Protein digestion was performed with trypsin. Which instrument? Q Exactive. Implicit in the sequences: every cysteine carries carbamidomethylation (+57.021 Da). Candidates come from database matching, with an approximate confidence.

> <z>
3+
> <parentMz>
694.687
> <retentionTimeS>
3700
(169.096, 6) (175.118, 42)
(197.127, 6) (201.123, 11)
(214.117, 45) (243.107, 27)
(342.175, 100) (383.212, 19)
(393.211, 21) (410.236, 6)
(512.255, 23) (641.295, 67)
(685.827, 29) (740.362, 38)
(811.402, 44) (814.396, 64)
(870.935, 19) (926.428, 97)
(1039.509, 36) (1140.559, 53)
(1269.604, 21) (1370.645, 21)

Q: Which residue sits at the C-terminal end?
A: Arginine, i.e. R.

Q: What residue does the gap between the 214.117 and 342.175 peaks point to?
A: gap=128.058; residue=glutamine (Q); residue mass=128.059

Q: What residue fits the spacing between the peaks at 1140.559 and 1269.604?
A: The residue matching the gap of 129.045 is glutamate (E), residue mass 129.043.

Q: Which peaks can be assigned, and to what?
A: y(1) 175.118 | internal-SL 201.123 | b(2) 214.117 | internal-NQ 243.107 | b(3) 342.175 | y(3) 383.212 | y(4) 512.255 | y(5) 641.295 | y(12)++ 685.827 | y(6) 740.362 | y(7) 811.402 | y(15)++ 814.396 | y(16)++ 870.935 | y(8) 926.428 | y(9) 1039.509 | y(10) 1140.559 | y(11) 1269.604 | y(12) 1370.645

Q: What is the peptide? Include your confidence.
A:
1) VNQIGSLTETLDAVEEAHR (confident)

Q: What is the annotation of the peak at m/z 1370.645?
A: Ion: y(12). m/z: 1370.645. Corresponds to the last 12 residues (TETLDAVEEAHR), charge 1+.

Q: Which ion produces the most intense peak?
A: The m/z 342.175 peak is b(3), meaning the first 3 residues (VNQ), charge 1+.